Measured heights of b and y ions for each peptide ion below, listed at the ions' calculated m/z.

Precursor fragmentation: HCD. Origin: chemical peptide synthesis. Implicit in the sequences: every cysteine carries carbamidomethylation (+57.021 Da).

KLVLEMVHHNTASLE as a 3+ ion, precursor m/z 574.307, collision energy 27
148.060|100 [y(1)+]  242.186|2 [b(2)+]  261.145|33 [y(2)+]
341.255|3 [b(3)+]  348.177|4 [y(3)+]  419.214|1 [y(4)+]
454.339|3 [b(4)+]  544.308|3 [b(9)++]  583.381|3 [b(5)+]
601.329|11 [b(10)++]  651.853|15 [b(11)++]  687.372|39 [b(12)++]
690.832|1 [y(12)++]  730.888|99 [b(13)++]  740.367|4 [y(13)++]
787.430|28 [b(14)++]  796.909|6 [y(14)++]  813.490|3 [b(7)+]
908.422|1 [y(8)+]  950.549|3 [b(8)+]  1087.608|1 [b(9)+]

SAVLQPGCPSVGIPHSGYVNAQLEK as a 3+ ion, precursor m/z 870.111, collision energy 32
147.113|4 [y(1)+]  159.076|21 [b(2)+]  258.145|100 [b(3)+]
259.153|11 [y(4)++]  276.155|5 [y(2)+]  371.229|25 [b(4)+]
389.239|8 [y(3)+]  499.287|7 [b(5)+]  517.298|4 [y(4)+]
588.335|4 [y(5)+]  623.315|3 [y(11)++]  671.841|12 [y(12)++]
702.378|8 [y(6)+]  728.383|1 [y(13)++]  756.894|2 [y(14)++]
801.446|4 [y(7)+]  806.428|3 [y(15)++]  813.392|1 [b(8)+]
849.944|1 [y(16)++]  898.471|17 [y(17)++]  964.510|2 [y(8)+]
978.486|3 [y(18)++]  1006.997|3 [y(19)++]  1021.531|7 [y(9)+]
1046.518|3 [b(21)++]  1055.523|44 [y(20)++]  1108.563|10 [y(10)+]
1110.547|4 [b(22)++]  1119.552|1 [y(21)++]  1176.094|1 [y(22)++]
1245.622|3 [y(11)+]  1342.675|50 [y(12)+]  1455.759|2 [y(13)+]
1512.781|8 [y(14)+]  1611.849|1 [y(15)+]  1698.881|1 [y(16)+]
1795.934|3 [y(17)+]

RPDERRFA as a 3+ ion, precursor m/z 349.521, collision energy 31
254.161|11 [b(2)+]  275.166|13 [y(4)++]  327.670|3 [b(5)++]
339.688|100 [y(5)++]  369.188|58 [b(3)+]  393.224|12 [y(3)+]
397.201|5 [y(6)++]  445.728|16 [y(7)++]  498.231|5 [b(4)+]

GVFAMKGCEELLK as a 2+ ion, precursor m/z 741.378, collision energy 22
147.113|90 [y(1)+]  304.166|37 [b(3)+]  375.203|29 [b(4)+]
506.243|30 [b(5)+]  589.799|43 [y(10)++]  663.333|54 [y(11)++]
848.418|100 [y(7)+]  976.513|49 [y(8)+]  1107.554|35 [y(9)+]
1335.644|29 [b(12)+]

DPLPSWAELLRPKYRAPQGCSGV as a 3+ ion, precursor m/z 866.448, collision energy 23
118.086|1 [y(1)+]  213.087|10 [b(2)+]  262.140|1 [y(3)+]
326.171|21 [b(3)+]  423.224|2 [b(4)+]  510.256|1 [b(5)+]
639.846|1 [b(11)++]  660.330|1 [y(12)++]  696.335|1 [b(6)+]
704.303|1 [y(7)+]  738.380|2 [y(13)++]  794.922|1 [y(14)++]
851.464|1 [y(15)++]  915.986|1 [y(16)++]  951.504|7 [y(17)++]
1044.544|2 [y(18)++]  1088.060|6 [y(19)++]  1136.586|100 [y(20)++]
1193.128|5 [y(21)++]  1319.652|1 [y(12)+]

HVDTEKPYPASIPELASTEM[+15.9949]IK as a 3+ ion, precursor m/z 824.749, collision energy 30
147.113|10 [y(1)+]  237.135|40 [b(2)+]  260.197|7 [y(2)+]
352.162|8 [b(3)+]  485.735|10 [b(8)++]  536.275|10 [y(4)+]
567.789|52 [y(10)++]  569.780|8 [b(10)++]  582.252|14 [b(5)+]
613.296|25 [b(11)++]  637.323|11 [y(5)+]  669.838|28 [b(12)++]
710.347|20 [b(6)+]  724.355|17 [y(6)+]  751.892|8 [y(14)++]
782.886|9 [b(14)++]  795.392|27 [y(7)+]  807.400|8 [b(7)+]
908.476|26 [y(8)+]  970.463|30 [b(8)+]  1118.556|13 [y(20)++]
1134.571|100 [y(10)+]  1138.553|7 [b(10)+]  1338.669|21 [b(12)+]

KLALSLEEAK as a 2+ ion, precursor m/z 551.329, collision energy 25
147.113|14 [y(1)+]  218.150|40 [y(2)+]  242.186|20 [b(2)+]
313.223|7 [b(3)+]  347.193|8 [y(3)+]  426.307|10 [b(4)+]
442.758|1 [b(8)++]  476.235|5 [y(4)+]  487.282|1 [y(9)++]
513.340|3 [b(5)+]  589.319|6 [y(5)+]  626.424|3 [b(6)+]
676.351|26 [y(6)+]  755.466|7 [b(7)+]  789.435|22 [y(7)+]
860.472|100 [y(8)+]  884.509|32 [b(8)+]  955.546|15 [b(9)+]
973.556|76 [y(9)+]

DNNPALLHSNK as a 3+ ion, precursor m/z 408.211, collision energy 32
131.081|2 [y(2)++]  147.113|27 [y(1)+]  230.077|93 [b(2)+]
243.127|11 [y(4)++]  261.156|14 [y(2)+]  299.669|16 [y(5)++]
344.120|9 [b(3)+]  348.188|44 [y(3)+]  356.211|14 [y(6)++]
391.730|18 [y(7)++]  440.256|100 [y(8)++]  485.247|66 [y(4)+]
497.277|6 [y(9)++]  598.331|55 [y(5)+]  711.415|56 [y(6)+]
782.452|48 [y(7)+]  879.505|13 [y(8)+]

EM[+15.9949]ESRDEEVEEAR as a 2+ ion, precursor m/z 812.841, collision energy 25
175.119|20 [y(1)+]  246.156|100 [y(2)+]  375.199|29 [y(3)+]
504.241|7 [y(4)+]  603.310|26 [y(5)+]  610.281|89 [y(10)++]
625.746|3 [b(10)++]  649.261|3 [b(5)+]  674.802|6 [y(11)++]
690.267|3 [b(11)++]  732.352|15 [y(6)+]  748.320|49 [y(12)++]
764.288|18 [b(6)+]  861.395|28 [y(7)+]  893.331|12 [b(7)+]
976.422|13 [y(8)+]  1022.373|14 [b(8)+]  1250.484|17 [b(10)+]
1379.527|50 [b(11)+]  1450.564|10 [b(12)+]

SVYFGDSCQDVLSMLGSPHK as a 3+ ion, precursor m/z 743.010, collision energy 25
147.113|8 [y(1)+]  187.108|39 [b(2)+]  350.171|34 [b(3)+]
381.224|11 [y(3)+]  428.721|5 [y(8)++]  468.257|5 [y(4)+]
525.278|18 [y(5)+]  638.362|11 [y(6)+]  669.288|6 [b(6)+]
769.403|7 [y(7)+]  779.871|15 [y(14)++]  837.385|17 [y(15)++]
856.435|18 [y(8)+]  865.895|100 [y(16)++]  939.430|72 [y(17)++]
969.519|16 [y(9)+]  1020.961|65 [y(18)++]

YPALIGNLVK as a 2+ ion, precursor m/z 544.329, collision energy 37
147.113|76 [y(1)+]  246.181|40 [y(2)+]  261.123|70 [b(2)+]
332.160|50 [b(3)+]  359.265|13 [y(3)+]  445.245|20 [b(4)+]
462.797|36 [y(9)++]  473.308|14 [y(4)+]  530.330|82 [y(5)+]
615.350|8 [b(6)+]  643.414|77 [y(6)+]  729.393|13 [b(7)+]
756.498|78 [y(7)+]  827.535|100 [y(8)+]  842.477|9 [b(8)+]
924.588|13 [y(9)+]

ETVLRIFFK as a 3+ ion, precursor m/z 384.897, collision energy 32
147.113|72 [y(1)+]  294.181|35 [y(2)+]  355.721|37 [y(5)++]
356.721|3 [b(6)++]  412.263|100 [y(6)++]  441.250|12 [y(3)+]
461.797|42 [y(7)++]  512.321|4 [y(8)++]  554.334|7 [y(4)+]
710.435|8 [y(5)+]  823.519|17 [y(6)+]